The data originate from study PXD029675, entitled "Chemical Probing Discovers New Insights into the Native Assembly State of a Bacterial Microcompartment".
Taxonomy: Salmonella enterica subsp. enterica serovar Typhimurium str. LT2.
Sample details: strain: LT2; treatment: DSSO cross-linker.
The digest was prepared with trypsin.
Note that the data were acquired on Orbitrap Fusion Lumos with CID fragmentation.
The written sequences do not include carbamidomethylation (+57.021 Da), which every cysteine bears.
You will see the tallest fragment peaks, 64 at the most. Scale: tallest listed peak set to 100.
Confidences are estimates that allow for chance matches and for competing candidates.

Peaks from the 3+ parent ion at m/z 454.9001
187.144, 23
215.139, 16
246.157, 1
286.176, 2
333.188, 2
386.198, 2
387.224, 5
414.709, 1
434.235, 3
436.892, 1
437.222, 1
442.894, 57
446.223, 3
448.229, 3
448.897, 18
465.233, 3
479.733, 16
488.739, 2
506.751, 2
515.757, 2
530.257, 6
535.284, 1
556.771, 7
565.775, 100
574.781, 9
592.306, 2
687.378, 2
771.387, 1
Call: TIATPTGEGTTSAR
Certainty: secure
Mods: none
Chemical formula: C55H95N17O23
Precursor error: -0.1 ppm
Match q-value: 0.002
Matched peaks: 565.775 y12-H2O++; 187.144 a2; 448.897 parent-H2O+++; 479.733 y10-H2O++; 215.139 b2; 574.781 y12++; 530.257 y11-H2O++; 387.224 b4; 434.235 y4; 286.176 b3; 333.188 y3; 592.306 y6; 488.739 y10++; 771.387 b8; 535.284 y5; 246.157 y2